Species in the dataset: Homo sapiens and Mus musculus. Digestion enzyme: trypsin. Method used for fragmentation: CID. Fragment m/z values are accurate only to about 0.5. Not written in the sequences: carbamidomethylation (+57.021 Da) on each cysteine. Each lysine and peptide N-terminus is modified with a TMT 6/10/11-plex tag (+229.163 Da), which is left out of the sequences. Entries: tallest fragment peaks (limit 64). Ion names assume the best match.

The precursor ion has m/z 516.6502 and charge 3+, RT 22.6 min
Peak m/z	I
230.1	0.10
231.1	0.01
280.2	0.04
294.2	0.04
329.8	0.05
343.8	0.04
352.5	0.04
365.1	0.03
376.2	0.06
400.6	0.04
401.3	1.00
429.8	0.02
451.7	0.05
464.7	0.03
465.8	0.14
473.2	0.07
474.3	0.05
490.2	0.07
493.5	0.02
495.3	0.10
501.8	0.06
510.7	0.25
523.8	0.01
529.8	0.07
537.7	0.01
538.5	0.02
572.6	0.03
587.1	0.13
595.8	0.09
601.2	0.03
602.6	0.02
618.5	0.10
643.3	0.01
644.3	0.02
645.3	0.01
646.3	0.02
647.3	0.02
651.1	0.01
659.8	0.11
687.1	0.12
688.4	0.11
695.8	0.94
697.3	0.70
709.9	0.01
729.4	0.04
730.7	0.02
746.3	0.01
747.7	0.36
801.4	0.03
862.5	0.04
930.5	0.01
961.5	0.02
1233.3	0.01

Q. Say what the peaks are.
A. 376.2 [y1], 490.2 [y2], 618.5 [y3], 747.7 [y4], 862.5 [y5], 961.5 [y6], 294.2 [b1^2], 343.8 [b2^2], 801.4 [b3], 401.3 [b3^2], 930.5 [b4], 465.8 [b4^2], 529.8 [b5^2], 587.1 [b6^2], 473.2 [y2-NH3], 601.2 [y3-NH3], 729.4 [y4-H2O], 365.1 [y4-H2O^2], 510.7 [parent-H2O^3]

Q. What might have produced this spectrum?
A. KVDEQNK
Estimated confidence: 99%

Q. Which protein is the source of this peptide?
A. Unconventional myosin-Va (MYO5A, Q9Y4I1, Homo sapiens), residues 935 to 941 (not unique: other genes encoding it, 1).

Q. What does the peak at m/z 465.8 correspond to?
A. m/z 465.8 is assigned as b4^2, that is, the first 4 residues (KVDE), charge 2+.

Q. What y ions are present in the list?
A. y1, y2, y3, y4, y5 and y6.

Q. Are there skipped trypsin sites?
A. Number missed: 1, directly after K1.